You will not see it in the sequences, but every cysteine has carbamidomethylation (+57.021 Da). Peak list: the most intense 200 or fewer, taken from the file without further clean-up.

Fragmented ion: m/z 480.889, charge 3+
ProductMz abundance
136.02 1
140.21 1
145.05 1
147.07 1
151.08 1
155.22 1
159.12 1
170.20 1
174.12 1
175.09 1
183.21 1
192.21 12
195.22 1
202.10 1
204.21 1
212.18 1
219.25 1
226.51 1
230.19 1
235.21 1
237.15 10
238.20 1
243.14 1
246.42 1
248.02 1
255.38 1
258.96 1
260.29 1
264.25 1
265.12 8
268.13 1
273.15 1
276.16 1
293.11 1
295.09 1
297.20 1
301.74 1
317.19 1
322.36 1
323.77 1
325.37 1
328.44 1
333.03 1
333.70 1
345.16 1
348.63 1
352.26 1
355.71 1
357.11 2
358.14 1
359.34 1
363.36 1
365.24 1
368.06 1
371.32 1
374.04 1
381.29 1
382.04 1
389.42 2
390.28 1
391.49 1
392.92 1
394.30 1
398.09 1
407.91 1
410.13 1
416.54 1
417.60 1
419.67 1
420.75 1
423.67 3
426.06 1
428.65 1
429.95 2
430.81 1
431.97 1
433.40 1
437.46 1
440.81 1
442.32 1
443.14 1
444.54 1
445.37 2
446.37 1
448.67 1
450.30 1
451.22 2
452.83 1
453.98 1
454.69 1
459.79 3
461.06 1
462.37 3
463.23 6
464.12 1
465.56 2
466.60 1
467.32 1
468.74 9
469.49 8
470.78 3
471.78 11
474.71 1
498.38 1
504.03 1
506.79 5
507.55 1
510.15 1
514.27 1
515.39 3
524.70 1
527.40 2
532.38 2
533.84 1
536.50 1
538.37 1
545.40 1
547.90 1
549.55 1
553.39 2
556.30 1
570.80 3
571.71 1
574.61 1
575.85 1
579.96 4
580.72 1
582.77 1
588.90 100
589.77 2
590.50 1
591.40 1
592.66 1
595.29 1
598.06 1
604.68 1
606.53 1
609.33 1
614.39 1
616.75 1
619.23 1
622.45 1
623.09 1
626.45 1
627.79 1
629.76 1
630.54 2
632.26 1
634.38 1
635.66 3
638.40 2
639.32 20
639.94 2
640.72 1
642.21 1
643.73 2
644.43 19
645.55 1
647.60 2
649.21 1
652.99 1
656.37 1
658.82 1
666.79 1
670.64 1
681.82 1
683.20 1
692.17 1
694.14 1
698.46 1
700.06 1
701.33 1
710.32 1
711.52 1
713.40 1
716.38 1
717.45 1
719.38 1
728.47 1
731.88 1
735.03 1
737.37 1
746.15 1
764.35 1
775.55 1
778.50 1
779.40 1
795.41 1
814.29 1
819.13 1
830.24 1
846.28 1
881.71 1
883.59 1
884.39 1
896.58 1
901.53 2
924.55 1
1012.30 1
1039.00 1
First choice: YTFQSTWENHK, high, 99%
PTMs: none
Bond coverage: 4 of 10
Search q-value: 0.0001
Peak annotations: a2 at 237.15 | b2 at 265.12 | y5^2+ at 357.11 | y8^2+ at 515.39 | y9^2+ at 588.90 | y10-H2O^2+ at 630.54 | y7 at 901.53

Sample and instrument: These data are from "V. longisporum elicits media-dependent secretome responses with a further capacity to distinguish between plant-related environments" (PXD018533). Sample from Verticillium longisporum. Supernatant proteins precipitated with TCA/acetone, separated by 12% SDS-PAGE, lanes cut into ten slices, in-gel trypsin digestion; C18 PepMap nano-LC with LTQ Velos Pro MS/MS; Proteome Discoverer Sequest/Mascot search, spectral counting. The sample: strain: Vl43; material: culture supernatant (exoproteome); medium: simulated xylem medium; time: 4 days in test medium after 4 days pre-culture. For digestion, trypsin was used. How were the spectra acquired? On LTQ Orbitrap Velos, using CID. Fragments were measured at unit resolution, so match them within 0.5 m/z.